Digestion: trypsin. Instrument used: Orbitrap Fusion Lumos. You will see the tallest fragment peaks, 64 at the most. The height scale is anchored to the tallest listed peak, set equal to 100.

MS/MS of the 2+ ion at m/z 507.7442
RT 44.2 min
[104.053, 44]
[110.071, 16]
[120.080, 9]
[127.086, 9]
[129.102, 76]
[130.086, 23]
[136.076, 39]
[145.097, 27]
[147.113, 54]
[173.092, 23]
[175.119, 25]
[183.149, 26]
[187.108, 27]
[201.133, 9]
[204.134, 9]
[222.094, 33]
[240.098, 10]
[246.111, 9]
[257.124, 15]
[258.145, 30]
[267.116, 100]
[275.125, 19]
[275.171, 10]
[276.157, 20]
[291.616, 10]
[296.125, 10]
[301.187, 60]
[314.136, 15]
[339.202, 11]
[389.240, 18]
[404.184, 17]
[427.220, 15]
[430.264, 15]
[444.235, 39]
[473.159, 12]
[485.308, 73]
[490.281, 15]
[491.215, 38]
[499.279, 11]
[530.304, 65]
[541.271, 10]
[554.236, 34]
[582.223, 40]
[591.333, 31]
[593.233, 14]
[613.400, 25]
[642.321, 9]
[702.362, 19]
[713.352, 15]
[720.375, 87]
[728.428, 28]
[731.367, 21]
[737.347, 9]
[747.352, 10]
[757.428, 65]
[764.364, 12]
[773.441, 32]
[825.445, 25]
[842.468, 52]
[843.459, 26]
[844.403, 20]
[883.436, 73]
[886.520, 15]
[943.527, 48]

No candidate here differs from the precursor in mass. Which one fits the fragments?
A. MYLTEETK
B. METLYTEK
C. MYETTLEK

C

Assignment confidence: very strong
Ion assignments:
147.113: y1
276.157: y2
389.240: y3
490.281: y4
591.333: y5
720.375: y6
883.436: y7
129.102: y1-H2O
130.086: y1-NH3
258.145: y2-H2O
702.362: y6-H2O
267.116: a2
104.053: immonium M
136.076: immonium Y